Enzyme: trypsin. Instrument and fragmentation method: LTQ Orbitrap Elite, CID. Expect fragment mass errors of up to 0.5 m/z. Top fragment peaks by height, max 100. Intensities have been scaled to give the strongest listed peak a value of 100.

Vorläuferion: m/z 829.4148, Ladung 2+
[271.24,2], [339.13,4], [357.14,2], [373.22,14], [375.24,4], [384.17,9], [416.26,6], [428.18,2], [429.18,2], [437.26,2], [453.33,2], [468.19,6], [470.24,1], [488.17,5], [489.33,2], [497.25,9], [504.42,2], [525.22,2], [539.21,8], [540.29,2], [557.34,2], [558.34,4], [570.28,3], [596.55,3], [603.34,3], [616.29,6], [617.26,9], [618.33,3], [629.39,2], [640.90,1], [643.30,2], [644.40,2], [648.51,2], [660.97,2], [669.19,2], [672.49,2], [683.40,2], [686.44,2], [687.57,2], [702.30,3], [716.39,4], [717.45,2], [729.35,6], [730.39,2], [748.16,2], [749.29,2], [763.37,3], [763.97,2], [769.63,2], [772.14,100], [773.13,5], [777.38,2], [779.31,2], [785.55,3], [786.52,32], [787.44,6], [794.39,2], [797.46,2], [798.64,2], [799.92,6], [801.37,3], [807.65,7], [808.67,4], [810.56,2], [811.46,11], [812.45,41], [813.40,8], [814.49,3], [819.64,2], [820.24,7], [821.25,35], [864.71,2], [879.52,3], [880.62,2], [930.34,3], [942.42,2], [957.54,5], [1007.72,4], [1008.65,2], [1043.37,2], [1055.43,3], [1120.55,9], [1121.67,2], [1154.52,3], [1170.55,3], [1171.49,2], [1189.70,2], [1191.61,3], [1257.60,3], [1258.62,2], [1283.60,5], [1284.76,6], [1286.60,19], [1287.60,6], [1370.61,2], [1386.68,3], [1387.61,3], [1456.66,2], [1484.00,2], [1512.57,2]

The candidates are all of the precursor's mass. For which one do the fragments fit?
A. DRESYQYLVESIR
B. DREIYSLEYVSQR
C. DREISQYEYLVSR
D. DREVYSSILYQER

Answer: A (DRESYQYLVESIR).

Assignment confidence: almost certain, 99%
Peak identities: y2-NH3+ at 271.24; a3+ at 373.22; y3+ at 375.24; b3-NH3+ at 384.17; b4+ at 488.17; b4+ isotope at 489.33; y5+ at 603.34; y6+ at 716.39; y6+ isotope at 717.45; y12++ at 772.14; b6+ at 779.31; precursor-NH3++ at 821.25; y7+ at 879.52; y7+ isotope at 880.62; y8+ at 1007.72; y8+ isotope at 1008.65; b8+ at 1055.43; b9+ at 1154.52; y9+ at 1170.55; y9+ isotope at 1171.49; y10+ at 1257.60; y10+ isotope at 1258.62; b10+ at 1283.60; y11+ at 1386.68; y11+ isotope at 1387.61